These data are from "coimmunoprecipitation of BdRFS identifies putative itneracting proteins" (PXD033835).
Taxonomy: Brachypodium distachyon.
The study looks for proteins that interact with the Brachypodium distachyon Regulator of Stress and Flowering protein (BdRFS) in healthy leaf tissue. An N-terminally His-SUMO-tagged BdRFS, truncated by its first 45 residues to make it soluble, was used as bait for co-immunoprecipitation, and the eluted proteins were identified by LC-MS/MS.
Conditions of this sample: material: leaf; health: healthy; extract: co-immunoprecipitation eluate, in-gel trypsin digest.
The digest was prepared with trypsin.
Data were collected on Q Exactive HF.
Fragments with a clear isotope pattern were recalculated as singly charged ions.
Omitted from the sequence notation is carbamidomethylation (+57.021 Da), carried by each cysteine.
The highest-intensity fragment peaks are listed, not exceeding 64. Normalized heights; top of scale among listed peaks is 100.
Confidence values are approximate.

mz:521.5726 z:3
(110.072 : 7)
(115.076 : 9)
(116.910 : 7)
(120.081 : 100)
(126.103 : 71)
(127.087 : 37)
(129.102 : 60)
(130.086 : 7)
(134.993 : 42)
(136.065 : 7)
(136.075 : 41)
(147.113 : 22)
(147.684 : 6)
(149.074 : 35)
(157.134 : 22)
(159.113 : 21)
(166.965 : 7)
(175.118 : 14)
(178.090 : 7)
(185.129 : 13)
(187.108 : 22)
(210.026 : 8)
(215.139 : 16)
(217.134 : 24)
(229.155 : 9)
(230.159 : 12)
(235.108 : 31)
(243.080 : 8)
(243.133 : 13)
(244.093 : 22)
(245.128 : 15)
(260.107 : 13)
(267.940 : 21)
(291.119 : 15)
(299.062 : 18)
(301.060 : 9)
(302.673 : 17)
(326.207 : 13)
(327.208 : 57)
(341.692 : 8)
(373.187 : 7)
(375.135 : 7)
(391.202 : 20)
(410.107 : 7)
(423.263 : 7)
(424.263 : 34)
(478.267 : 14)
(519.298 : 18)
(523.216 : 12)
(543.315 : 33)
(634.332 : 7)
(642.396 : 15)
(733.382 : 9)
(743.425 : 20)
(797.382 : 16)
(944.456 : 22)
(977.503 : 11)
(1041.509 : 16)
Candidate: MQDFPFYDKPM[Oxidation]K (confident, 99%)
PTMs: oxidation on M11
Calculated monoisotopic mass: 1561.6945 Da
Precursor mass error: +0.9 ppm
Share of listed intensity explained: 32%
Backbone bonds with an ion: 9 of 11
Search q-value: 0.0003
Source protein: RRM domain-containing protein (LOC100841222, I1HLM8)
Protein's organism: Brachypodium distachyon
Order taken from the database: M1-Q2, P10-M11
Peak identities: 120.081 -> imm F, 129.102 -> y1-H2O, 130.086 -> y1-NH3, 136.075 -> imm Y, 147.113 -> y1, 243.080 -> b2-NH3, 260.107 -> b2, 375.135 -> b3, 391.202 -> y3, 519.298 -> y4, 523.216 -> int(PFYD), 634.332 -> y5, 797.382 -> y6, 944.456 -> y7, 1041.509 -> y8